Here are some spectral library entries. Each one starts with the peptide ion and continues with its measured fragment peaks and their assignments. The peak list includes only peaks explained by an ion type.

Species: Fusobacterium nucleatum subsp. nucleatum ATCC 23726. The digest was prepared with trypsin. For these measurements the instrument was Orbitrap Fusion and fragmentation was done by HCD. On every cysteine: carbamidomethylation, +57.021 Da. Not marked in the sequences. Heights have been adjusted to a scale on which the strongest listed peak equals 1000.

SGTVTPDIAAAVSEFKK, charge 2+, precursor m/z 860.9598
173.129 [104] TV-CO internal
183.113 [51] TV-H2O internal
201.124 [206] TV internal
213.087 [271] PD internal
218.114 [75] a3
228.098 [488] b3-H2O
246.109 [482] b3
275.208 [100] y2
276.171 [133] FK internal
284.161 [69] TVT-H2O internal
298.177 [53] VTP internal
302.172 [58] TVT internal
314.136 [110] TPD internal
317.183 [71] a4
326.172 [188] PDI internal
327.167 [246] b4-H2O
345.178 [85] b4
364.151 [58] SEF internal
397.209 [133] PDIA internal
399.225 [57] TVTP internal
422.277 [135] y3
427.219 [42] TPDI internal
428.215 [232] b5-H2O
440.252 [56] y8++
446.225 [117] b5
468.246 [129] PDIAA internal
539.284 [252] PDIAAA internal
551.320 [57] y4
638.352 [474] y5
688.878 [42] y13++
737.422 [147] y6
808.458 [204] y7
879.496 [260] y8
950.532 [367] y9
1063.617 [210] y10
1178.643 [109] y11
1257.683 [68] y12-H2O
1275.697 [1000] y12
1376.745 [202] y13
How sure: high

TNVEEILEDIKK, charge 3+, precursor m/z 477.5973
129.102 [1000] y1-H2O
130.086 [247] y1-NH3
147.113 [379] y1
198.088 [73] b2-H2O
199.072 [96] b2-NH3
216.098 [594] b2
257.198 [98] y2-H2O
275.208 [446] y2
298.140 [77] b3-NH3
315.167 [114] b3
354.167 [80] EEI-H2O internal
358.162 [600] VEE internal
372.178 [70] EEI internal
388.293 [244] y3
427.184 [88] b4-NH3
444.210 [83] b4
471.245 [139] VEEI internal
503.320 [249] y4
556.226 [100] b5-NH3
573.252 [81] b5
614.352 [117] y5-H2O
632.363 [384] y5
745.448 [444] y6
858.532 [171] y7
987.573 [109] y8
1116.615 [68] y9
How sure: high

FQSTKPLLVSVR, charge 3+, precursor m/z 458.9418
120.081 [1000] immonium F
158.093 [65] y1-NH3
159.113 [34] VS-CO internal
175.119 [311] y1
183.150 [90] PL-CO internal
187.108 [36] VS internal
199.181 [55] LL-CO internal
211.145 [110] PL internal
212.140 [24] TK-H2O internal
227.176 [29] LL internal
230.150 [65] TK internal
257.162 [28] y2-NH3
259.108 [55] b2-NH3
274.188 [22] y2
276.135 [78] b2
324.229 [103] PLL internal
344.194 [42] y3-NH3
361.221 [152] y3
392.259 [25] y7++
423.298 [29] PLLV internal
573.374 [196] y5
686.458 [108] y6
765.500 [22] y7-H2O
766.490 [36] y7-NH3
783.510 [800] y7
911.605 [35] y8
How sure: high

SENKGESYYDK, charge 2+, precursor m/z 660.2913
129.102 [1000] y1-H2O
130.086 [284] y1-NH3
136.076 [480] immonium Y
147.113 [392] y1
187.071 [70] GE internal
189.087 [453] a2
217.082 [362] b2
243.146 [188] NK internal
244.130 [234] y2-H2O
251.103 [99] SY internal
262.140 [541] y2
274.104 [58] GES internal
331.125 [107] b3
425.204 [319] y3
429.209 [49] ENKG internal
495.234 [98] y8++
498.229 [50] b5-H2O
516.243 [85] b5
552.253 [61] y9++
552.757 [61] y9++ 13C
588.266 [74] y4
651.783 [71] precursor-NH3++
675.299 [259] y5
804.345 [103] y6
843.351 [141] y7-H2O
861.364 [841] y7
989.459 [192] y8
1103.497 [118] y9
How sure: high